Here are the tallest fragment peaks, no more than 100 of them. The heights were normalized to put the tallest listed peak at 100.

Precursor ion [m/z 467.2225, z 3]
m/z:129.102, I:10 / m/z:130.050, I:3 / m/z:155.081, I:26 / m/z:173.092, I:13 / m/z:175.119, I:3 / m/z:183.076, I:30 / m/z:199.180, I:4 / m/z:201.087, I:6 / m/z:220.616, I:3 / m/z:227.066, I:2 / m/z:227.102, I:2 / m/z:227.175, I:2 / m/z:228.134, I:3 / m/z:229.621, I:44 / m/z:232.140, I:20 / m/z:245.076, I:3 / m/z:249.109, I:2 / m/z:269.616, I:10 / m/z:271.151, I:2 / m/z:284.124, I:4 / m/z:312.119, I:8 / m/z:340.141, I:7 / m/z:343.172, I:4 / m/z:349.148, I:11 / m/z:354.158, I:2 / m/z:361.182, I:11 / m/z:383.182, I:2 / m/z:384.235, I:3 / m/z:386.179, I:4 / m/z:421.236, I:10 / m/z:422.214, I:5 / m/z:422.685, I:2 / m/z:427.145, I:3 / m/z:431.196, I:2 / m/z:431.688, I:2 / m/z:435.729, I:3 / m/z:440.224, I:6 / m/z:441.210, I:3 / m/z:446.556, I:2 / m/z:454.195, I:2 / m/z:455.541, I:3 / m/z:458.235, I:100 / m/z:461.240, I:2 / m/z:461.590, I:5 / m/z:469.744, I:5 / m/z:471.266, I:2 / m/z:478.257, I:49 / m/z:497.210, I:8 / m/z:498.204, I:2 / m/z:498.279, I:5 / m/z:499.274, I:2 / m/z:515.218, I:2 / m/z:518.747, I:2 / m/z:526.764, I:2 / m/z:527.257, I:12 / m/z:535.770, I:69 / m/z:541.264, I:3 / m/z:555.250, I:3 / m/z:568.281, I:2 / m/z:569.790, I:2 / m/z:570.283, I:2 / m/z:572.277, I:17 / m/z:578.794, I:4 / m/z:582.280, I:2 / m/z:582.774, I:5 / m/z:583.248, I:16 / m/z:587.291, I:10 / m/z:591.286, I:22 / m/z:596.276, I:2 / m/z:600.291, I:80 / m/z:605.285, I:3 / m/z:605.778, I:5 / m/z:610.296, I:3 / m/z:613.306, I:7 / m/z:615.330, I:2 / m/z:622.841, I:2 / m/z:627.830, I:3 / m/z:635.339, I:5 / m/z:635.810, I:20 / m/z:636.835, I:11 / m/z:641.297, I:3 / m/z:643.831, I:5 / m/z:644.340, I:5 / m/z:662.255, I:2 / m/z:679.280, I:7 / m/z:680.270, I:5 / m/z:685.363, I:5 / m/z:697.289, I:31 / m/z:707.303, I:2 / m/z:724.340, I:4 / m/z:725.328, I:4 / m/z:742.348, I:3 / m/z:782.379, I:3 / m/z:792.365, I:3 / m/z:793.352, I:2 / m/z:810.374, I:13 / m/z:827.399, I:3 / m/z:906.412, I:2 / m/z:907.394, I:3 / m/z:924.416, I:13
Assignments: 175.119: y1 | 232.140: y2 | 361.182: y3 | 458.235: y4 | 229.621: y4++ | 572.277: y5 | 685.363: y6 | 421.236: y7++ | 478.257: y8++ | 535.770: y9++ | 600.291: y10++ | 635.810: y11++ | 201.087: b2 | 343.172: y3-H2O | 440.224: y4-H2O | 441.210: y4-NH3 | 220.616: y4-H2O++ | 555.250: y5-NH3 | 469.744: y8-NH3++ | 526.764: y9-H2O++ | 527.257: y9-NH3++ | 591.286: y10-H2O++ | 183.076: b2-H2O | 312.119: b3-H2O | 427.145: b4-H2O | 697.289: b6-H2O | 349.148: b6-H2O++ | 810.374: b7-H2O | 924.416: b8-H2O | 173.092: a2 | 227.066: internal-ED-H2O | 227.102: internal-PE | 228.134: internal-LN | 245.076: internal-ED | 271.151: internal-NR | 284.124: internal-PEG | 384.235: internal-NRL | 386.179: internal-DNR | 498.279: internal-NRLN | 515.218: internal-EDNR
Proposed sequence: EAEDNRLNPEGR, probability 0.99
Elemental formula: C55H90N20O23
Calculated monoisotopic mass: 1398.6488 Da
Error: -2.2 ppm
Backbone bonds with an ion: 11 of 11
Stretches of unproven order: none

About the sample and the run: Conditions of this sample: run type: standard. Ion dissociation was performed by HCD. No biological sample was used; the peptides were synthesised.